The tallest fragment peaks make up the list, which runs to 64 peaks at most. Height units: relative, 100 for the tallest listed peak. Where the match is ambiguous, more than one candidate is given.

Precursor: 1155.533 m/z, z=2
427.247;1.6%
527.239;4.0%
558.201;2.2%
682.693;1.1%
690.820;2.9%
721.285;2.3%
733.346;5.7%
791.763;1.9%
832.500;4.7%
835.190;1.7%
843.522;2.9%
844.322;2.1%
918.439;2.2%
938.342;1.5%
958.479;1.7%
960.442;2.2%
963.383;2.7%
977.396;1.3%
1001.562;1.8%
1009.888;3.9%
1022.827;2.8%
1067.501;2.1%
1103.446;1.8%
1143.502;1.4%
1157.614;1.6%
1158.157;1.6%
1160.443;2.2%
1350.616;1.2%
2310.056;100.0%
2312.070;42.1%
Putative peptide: KYVYNYEAESSSGVPGTTDSR
Probability correct: 0.60
Competing matches: none found
Observed mass: 2309.051 Da
Explained peaks: [(733.346, "y_7"), (1350.616, "y_14"), (960.442, "b_7"), (1143.502, "b_9-NH3"), (2310.056, "prec")]

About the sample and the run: For digestion, trypsin was used.